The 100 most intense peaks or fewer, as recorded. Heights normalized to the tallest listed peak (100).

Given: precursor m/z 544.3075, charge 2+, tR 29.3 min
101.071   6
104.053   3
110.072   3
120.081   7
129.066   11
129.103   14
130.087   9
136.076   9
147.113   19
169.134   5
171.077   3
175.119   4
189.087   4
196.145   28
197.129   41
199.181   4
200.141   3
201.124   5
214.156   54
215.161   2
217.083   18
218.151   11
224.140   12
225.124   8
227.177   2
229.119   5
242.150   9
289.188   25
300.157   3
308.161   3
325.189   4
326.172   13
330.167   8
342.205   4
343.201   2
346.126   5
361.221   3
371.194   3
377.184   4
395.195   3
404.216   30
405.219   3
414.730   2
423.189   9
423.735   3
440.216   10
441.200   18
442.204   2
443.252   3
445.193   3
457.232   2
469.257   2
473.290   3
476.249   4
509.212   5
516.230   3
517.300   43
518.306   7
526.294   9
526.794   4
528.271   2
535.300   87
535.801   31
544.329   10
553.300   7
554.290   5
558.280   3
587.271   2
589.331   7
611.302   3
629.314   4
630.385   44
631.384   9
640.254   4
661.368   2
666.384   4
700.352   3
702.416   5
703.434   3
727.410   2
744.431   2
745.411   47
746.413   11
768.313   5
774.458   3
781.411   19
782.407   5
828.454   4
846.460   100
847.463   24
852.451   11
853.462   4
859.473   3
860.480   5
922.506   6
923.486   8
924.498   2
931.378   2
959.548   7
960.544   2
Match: QITDLLDAAK 0.99
PTMs: none; Formula: C47H82N12O17; Calculated monoisotopic mass: 1086.5921 Da; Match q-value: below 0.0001; Species: Nitratidesulfovibrio vulgaris; Residues the ladder does not order: none
Fragment assignments: 101.071 a1, 129.103 y1-H2O, 130.087 y1-NH3, 147.113 y1, 189.087 internal TD-CO, 199.181 internal LL-CO, 200.141 y2-H2O, 201.124 y2-NH3, 214.156 a2, 215.161 a2 M+1, 217.083 internal TD, 218.151 y2, 224.140 b2-H2O, 225.124 b2-NH3, 227.177 internal LL, 229.119 internal DL, 242.150 b2, 289.188 y3, 300.157 internal LDA, 325.189 b3-H2O, 326.172 b3-NH3, 330.167 internal ITD, 342.205 internal DLL, 343.201 b3, 371.194 internal LDAA, 404.216 y4, 405.219 y4 M+1, 414.730 y8-H2O²⁺, 423.735 y8²⁺, 440.216 b4-H2O, 441.200 b4-NH3, 442.204 b4-NH3 M+1, 443.252 internal ITDL, 457.232 internal DLLD, 517.300 y5, 518.306 y5 M+1, 535.300 prec-H2O²⁺, 535.801 prec-H2O²⁺ M+1, 553.300 b5-H2O, 554.290 b5-NH3, 630.385 y6, 631.384 y6 M+1, 666.384 b6-H2O, 745.411 y7, 746.413 y7 M+1, 781.411 b7-H2O, 828.454 y8-H2O, 846.460 y8, 847.463 y8 M+1, 852.451 b8-H2O, 853.462 b8-H2O M+1, 923.486 b9-H2O, 959.548 y9, 960.544 y9 M+1

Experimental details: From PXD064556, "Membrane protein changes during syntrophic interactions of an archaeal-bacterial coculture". Organisms in this study: Nitratidesulfovibrio vulgaris str. Hildenborough and Methanococcus maripaludis S2. Sample conditions: material: whole cells; medium: CCMA medium, anaerobic, 37 °C; time: stationary phase. Protein digestion was performed with trypsin. Spectra were recorded on Orbitrap Exploris 480 using HCD fragmentation.